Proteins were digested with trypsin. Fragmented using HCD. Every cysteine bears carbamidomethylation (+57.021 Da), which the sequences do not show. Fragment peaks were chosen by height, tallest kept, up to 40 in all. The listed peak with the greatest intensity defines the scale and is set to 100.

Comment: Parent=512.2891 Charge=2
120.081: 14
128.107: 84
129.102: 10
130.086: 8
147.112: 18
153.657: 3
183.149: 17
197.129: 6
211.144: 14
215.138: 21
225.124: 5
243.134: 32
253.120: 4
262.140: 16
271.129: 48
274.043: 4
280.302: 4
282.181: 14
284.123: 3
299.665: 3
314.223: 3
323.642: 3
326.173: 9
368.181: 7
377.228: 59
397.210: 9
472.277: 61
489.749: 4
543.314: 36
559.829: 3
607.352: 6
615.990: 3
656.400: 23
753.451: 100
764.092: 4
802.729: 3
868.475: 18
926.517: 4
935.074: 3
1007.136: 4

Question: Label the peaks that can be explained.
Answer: a_1 (128.11); y_1-H2O (129.10); y_1-NH3 (130.09); y_1 (147.11); internal PL-CO (183.15); internal PL (211.14); a_2 (243.13); b_2-H2O (253.12); y_2 (262.14); b_2 (271.13); internal PLA (282.18); internal DPL (326.17); b_3 (368.18); y_7^2 (377.23); internal DPLA (397.21); y_4 (472.28); y_5 (543.31); y_6 (656.40); y_7 (753.45); y_8 (868.48)

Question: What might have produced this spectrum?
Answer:
1. (+42.01)-IDPLAPLDK | 99%

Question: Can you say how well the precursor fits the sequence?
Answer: The error is -1.1 ppm, given a calculated m/z of 512.2897.

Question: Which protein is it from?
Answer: Alcohol dehydrogenase class-3 (ADH5, P11766), residues 160 to 168.

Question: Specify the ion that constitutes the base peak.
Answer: At m/z 753.451 the ion is y_7, which denotes the last 7 residues (PLAPLDK), charge 1+.

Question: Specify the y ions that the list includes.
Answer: y1, y2, y4, y5, y6, y7 and y8.